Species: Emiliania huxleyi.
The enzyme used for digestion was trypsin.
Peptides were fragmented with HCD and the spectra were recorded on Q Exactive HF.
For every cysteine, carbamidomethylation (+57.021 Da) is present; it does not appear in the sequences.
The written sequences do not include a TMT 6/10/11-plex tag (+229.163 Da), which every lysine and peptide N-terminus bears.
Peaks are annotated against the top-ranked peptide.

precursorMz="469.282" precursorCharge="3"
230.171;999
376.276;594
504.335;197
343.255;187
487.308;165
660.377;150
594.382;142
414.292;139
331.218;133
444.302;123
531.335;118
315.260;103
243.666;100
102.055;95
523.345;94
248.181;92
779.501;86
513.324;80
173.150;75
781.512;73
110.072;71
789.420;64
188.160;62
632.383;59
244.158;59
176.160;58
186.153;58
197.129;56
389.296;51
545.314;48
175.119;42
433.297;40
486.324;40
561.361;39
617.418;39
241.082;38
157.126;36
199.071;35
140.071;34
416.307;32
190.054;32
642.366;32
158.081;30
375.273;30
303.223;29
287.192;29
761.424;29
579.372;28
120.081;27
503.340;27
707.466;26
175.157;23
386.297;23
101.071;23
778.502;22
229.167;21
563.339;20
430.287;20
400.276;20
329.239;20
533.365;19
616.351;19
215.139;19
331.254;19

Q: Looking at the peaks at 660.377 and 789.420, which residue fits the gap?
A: Between the peaks lies a gap of 129.043, matching glutamate (E), for which the residue mass is 129.043.

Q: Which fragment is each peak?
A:
ion	m/z
imm Q	101.071
imm E	102.055
tag ion	230.171
y2-NH3++	244.158
a1+	303.223
b1+	331.218
y1+	376.276
a2+	416.307
b2+	444.302
y2-H2O+	486.324
y2-NH3+	487.308
a3+	503.340
y2+	504.335
b3-H2O+	513.324
b3+	531.335
y3+	617.418
a4+	632.383
b4-H2O+	642.366
b4+	660.377
a5+	761.424
b5+	789.420

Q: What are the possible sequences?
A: TLSEELQK (prob. 99%)

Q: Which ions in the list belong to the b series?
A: b1, b2, b3, b4 and b5.